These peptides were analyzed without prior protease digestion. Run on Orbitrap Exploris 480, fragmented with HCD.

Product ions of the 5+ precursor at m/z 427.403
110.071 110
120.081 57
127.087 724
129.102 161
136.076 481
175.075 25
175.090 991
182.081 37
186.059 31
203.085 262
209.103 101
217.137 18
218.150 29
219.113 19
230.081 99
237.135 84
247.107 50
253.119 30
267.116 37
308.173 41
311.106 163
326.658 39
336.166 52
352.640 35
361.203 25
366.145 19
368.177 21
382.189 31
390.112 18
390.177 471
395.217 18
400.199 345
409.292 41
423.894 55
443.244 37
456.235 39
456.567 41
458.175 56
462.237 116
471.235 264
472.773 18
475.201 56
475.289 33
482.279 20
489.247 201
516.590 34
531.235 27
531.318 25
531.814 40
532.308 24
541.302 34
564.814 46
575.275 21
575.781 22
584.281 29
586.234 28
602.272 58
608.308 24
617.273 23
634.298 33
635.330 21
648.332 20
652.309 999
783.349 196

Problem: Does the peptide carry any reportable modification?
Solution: Yes, the peptide is modified: oxidation on M2.

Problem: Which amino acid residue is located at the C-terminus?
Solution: Residue: alanine (A).

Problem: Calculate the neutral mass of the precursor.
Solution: That works out to 2131.979 Da: (m/z − 1.00728) × 5.

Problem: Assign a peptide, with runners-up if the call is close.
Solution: YM(ox)FQYDSTHGKFHGTVKA
Estimated probability: 99%

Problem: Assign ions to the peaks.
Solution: 110.071 (immonium H); 120.081 (immonium F); 136.076 (immonium Y); 218.150 (y2); 247.107 (b2-CH4SO); 311.106 (b2); 361.203 (y10^3); 423.894 (y12^3); 458.175 (b3); 462.237 (y13^3); 472.773 (y9^2); 475.289 (y5); 516.590 (y14^3); 541.302 (y10^2); 586.234 (b4); 608.308 (y16^3)

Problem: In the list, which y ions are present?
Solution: y2, y5, y9, y10, y12, y13, y14 and y16.

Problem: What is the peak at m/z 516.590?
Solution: m/z 516.590 is assigned as y14^3, that is, the last 14 residues (YDSTHGKFHGTVKA), charge 3+.

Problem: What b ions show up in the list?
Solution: b2, b3 and b4.